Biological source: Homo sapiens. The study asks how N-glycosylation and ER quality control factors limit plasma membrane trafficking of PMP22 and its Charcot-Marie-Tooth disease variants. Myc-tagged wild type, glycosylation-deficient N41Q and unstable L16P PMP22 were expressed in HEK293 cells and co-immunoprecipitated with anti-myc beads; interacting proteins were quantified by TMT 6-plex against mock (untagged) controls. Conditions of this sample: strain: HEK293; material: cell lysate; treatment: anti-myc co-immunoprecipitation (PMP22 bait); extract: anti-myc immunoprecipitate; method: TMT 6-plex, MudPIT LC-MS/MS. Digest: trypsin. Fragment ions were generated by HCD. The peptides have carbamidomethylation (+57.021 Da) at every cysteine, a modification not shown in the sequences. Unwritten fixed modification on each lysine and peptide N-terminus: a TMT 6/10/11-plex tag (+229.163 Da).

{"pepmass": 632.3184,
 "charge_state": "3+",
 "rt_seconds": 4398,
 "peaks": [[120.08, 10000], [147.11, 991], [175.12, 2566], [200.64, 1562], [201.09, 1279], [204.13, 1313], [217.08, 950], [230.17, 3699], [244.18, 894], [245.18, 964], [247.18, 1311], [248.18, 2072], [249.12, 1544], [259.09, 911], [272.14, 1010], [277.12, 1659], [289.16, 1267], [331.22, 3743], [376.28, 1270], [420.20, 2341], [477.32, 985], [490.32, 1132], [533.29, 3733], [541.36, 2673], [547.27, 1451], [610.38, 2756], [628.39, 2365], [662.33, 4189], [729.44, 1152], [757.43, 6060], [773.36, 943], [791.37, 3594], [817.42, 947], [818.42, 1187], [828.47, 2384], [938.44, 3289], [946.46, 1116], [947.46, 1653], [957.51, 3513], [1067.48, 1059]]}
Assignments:
175.12: y1 +R
289.16: y2 +N
420.20: y3 +M
533.29: y4 +I
662.33: y5 +E
791.37: y6 +E
938.44: y7 +F
1067.48: y8 +E
331.22: b1 +T
541.36: b3 +PL
628.39: b4 +S
757.43: b5 +E
828.47: b6 +A
957.51: b7 +E
272.14: y2-NH3
773.36: y6-H2O
610.38: b4-H2O
729.44: a5
201.09: internal EA
217.08: internal SE
249.12: internal EF-CO
259.09: internal EE
277.12: internal EF
120.08: Imm-F
230.17: intact tag
Proposed peptides:
1. TPLSEAEFEEIMNR 99%
Formula: C79[13C]4H132N19[15N]O28S
Calculated monoisotopic mass: 1893.9345 Da
Bonds covered: 12 of 13
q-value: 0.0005
Source protein: Cleavage and polyadenylation specificity factor subunit 6 (CPSF6, Q16630)
Species: Homo sapiens
Measured neutral mass: 1893.933 Da
Order not shown by the fragments: P2-L3